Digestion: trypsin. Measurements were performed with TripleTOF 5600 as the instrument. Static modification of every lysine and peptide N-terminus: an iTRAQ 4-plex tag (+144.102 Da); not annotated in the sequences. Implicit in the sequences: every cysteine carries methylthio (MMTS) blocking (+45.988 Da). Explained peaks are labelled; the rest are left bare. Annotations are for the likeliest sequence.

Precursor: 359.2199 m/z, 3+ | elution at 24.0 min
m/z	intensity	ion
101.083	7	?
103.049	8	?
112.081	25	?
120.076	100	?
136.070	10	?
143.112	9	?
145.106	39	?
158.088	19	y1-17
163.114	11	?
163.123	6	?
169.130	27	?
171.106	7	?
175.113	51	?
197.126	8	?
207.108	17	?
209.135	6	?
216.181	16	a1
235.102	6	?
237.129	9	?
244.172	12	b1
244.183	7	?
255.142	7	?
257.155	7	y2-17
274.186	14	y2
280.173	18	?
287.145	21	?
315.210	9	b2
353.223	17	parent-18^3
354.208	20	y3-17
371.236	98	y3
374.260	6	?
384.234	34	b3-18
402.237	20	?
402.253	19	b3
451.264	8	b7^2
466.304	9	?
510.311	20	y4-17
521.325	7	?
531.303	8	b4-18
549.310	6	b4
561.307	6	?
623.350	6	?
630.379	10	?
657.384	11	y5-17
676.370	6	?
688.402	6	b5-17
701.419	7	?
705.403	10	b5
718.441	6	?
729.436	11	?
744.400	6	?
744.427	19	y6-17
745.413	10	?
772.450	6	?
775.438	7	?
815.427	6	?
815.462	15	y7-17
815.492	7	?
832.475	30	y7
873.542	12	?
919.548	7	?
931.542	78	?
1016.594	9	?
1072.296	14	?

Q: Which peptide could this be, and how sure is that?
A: VASFRPVR
Match probability: 0.99
Lower-ranked matches: none in contention

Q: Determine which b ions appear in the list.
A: b1, b2, b3, b4, b5 and b7.